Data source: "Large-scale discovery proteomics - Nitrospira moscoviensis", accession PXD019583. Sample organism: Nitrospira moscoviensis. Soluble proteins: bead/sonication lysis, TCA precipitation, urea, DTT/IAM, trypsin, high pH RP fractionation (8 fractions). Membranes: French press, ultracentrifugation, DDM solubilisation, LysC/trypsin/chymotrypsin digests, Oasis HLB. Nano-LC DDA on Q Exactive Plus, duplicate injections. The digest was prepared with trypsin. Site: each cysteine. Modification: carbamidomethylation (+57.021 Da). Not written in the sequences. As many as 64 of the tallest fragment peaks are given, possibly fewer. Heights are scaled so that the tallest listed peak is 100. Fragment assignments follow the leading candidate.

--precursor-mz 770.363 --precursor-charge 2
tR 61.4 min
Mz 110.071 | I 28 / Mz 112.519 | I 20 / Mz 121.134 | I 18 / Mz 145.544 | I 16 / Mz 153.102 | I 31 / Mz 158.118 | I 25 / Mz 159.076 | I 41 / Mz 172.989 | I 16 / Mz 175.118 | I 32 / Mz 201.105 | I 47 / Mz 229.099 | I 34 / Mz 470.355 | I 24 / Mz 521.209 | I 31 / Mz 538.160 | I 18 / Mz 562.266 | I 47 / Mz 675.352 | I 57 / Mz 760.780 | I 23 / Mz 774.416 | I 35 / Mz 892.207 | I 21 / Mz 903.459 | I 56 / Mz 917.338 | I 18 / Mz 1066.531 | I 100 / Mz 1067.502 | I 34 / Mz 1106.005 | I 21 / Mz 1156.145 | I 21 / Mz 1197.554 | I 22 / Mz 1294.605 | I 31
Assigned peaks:
  1066.531 y8
  675.352 y5
  903.459 y7
  201.105 internal PM-CO
  562.266 y4
  159.076 b2
  774.416 y6
  229.099 internal PM
  175.118 y1
  1294.605 y10
  110.071 imm H
  1197.554 y9
Peptide matches:
1) TGSPMYEVLSHYR, 0.99
Mods: none | Molecular formula: C68H102N18O21S | Intensity explained: 61% | Cleavages seen: 9 of 12 | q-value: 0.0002 | Species: Nitrospira moscoviensis | Neutral mass: 1538.711 Da | Order not fixed by the main ion series: T1-G2, S10-Y12